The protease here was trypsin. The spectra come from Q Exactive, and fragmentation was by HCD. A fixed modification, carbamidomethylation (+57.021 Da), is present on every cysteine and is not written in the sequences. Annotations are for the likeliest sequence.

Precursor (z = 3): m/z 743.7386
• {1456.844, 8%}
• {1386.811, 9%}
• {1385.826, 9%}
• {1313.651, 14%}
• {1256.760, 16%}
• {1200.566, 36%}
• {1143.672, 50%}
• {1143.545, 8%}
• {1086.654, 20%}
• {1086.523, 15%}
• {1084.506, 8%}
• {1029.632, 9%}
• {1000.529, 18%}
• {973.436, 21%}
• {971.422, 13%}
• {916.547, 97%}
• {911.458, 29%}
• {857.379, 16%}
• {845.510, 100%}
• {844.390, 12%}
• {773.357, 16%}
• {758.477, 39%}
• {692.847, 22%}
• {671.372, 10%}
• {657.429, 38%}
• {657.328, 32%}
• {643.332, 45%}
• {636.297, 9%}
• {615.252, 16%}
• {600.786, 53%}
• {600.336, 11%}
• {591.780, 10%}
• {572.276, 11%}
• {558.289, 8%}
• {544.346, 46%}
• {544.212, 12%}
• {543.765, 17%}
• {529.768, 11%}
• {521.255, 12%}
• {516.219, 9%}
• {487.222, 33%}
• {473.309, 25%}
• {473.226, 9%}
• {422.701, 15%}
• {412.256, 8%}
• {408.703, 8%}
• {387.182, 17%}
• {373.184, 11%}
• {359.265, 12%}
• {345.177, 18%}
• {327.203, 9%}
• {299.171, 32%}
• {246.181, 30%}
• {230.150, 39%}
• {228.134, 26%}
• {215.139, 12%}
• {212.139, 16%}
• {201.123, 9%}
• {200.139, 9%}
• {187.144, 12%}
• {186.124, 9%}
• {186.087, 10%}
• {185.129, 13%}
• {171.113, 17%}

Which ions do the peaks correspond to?
y(2): 246.181
y(3): 359.265
y(4): 473.309
y(5): 544.346
y(6): 657.429
y(7): 758.477
y(8): 845.510
y(9): 916.547
y(10): 1029.632
y(11): 1086.654
y(12): 1143.672
y(13): 1256.760
y(15): 1456.844
y(20)++: 1000.529
b(2): 230.150
b(3): 345.177
b(6): 636.297
b(7): 773.357
b(7)++: 387.182
b(8): 844.390
b(8)++: 422.701
b(9): 973.436
b(9)++: 487.222
b(10): 1086.523
b(10)++: 543.765
b(11): 1143.545
b(11)++: 572.276
b(12): 1200.566
b(12)++: 600.786
b(13): 1313.651
b(13)++: 657.328
b(14)++: 692.847
b(2)-H2O: 212.139
b(12)-H2O++: 591.780
internal LG: 171.113
internal LA: 185.129
internal AN: 186.087
internal TL-CO: 187.144
internal NI-CO: 200.139
internal TL: 215.139
internal NI: 228.134
internal LAN: 299.171
internal NIV: 327.203
internal LANI: 412.256

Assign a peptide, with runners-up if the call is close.
TKDSFGHAQ(deam)LGGLASTLANIVK
Reliability: 99%

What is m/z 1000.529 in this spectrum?
The identity of the m/z 1000.529 peak is y(20)++: the last 20 residues (DSFGHAQLGGLASTLANIVK), charge 2+.

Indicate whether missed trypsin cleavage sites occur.
Total missed: 1 (after K2).

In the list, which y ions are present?
y2, y3, y4, y5, y6, y7, y8, y9, y10, y11, y12, y13, y15 and y20.